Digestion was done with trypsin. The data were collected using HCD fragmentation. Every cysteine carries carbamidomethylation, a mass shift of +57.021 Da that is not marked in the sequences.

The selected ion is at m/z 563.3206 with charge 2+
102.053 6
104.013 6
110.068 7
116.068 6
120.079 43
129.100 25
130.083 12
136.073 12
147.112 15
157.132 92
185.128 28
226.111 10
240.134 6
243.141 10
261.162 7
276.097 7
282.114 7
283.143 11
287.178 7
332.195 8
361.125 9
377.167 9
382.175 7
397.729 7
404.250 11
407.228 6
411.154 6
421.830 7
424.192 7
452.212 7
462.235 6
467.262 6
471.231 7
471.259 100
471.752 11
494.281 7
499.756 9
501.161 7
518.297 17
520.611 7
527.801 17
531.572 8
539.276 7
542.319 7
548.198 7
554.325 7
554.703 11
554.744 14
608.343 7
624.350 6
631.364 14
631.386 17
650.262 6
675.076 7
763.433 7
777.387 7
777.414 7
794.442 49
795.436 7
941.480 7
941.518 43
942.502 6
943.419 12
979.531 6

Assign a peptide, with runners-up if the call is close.
AIFYINKEK, 99%

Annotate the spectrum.
120.079,immonium F
136.073,immonium Y
147.112,y1
157.132,a2
185.128,b2
261.162,int. IF
332.195,b3
397.729,y6++
404.250,y3
471.259,y7++
518.297,y4
527.801,y8++
608.343,b5
631.386,y5
777.414,y6-NH3
794.442,y6
941.518,y7
979.531,b8

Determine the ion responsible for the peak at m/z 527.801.
At m/z 527.801 the ion is y8++, which denotes the last 8 residues (IFYINKEK), charge 2+.